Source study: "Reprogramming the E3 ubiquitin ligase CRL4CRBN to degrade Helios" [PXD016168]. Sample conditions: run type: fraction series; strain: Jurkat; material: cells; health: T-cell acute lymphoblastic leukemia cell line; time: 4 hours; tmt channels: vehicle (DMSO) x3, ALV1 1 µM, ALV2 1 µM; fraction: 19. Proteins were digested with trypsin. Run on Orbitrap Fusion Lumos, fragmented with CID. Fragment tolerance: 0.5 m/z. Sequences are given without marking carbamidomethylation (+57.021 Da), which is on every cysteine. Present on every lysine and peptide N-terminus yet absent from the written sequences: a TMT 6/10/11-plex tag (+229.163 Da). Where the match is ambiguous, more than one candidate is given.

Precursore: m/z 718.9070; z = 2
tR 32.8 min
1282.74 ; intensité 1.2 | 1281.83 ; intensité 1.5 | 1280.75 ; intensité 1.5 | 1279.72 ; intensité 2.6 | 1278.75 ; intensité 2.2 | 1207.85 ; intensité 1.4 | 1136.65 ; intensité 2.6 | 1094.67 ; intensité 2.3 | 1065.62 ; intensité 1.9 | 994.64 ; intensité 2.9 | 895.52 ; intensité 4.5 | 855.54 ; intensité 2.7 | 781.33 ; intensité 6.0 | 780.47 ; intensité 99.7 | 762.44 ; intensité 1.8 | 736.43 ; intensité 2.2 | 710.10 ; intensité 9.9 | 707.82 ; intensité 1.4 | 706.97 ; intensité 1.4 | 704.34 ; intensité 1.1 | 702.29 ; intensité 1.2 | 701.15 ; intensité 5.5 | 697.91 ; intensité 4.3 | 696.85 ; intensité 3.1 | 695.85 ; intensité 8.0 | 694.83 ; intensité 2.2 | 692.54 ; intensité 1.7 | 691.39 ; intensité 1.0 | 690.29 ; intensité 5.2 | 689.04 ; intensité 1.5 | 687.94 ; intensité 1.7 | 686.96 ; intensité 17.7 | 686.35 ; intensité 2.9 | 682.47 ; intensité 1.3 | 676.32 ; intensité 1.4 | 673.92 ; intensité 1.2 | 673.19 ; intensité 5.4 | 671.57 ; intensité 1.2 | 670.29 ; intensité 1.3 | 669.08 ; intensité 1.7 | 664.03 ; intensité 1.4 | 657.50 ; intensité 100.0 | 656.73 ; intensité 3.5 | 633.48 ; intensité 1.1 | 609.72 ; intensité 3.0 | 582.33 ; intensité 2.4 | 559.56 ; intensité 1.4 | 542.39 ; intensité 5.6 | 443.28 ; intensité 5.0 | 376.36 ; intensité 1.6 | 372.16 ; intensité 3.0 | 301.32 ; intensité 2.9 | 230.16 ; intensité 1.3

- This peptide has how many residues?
  Residues: 13.

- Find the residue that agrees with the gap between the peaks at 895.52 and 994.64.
  They sit 99.12 apart, and that matches valine (V) (residue mass 99.07).

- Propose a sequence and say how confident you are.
  AAAVDPTPAAPAR
Assignment confidence: 99%
Next best: none

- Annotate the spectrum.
  301.32	b1
372.16	b2
443.28	b3
542.39	b4
582.33	y6
657.50	b5
710.10	precursor-H2O²⁺
736.43	b6-H2O
780.47	y8
781.33	y8 13C
855.54	b7
895.52	y9
994.64	y10
1094.67	b10
1136.65	y12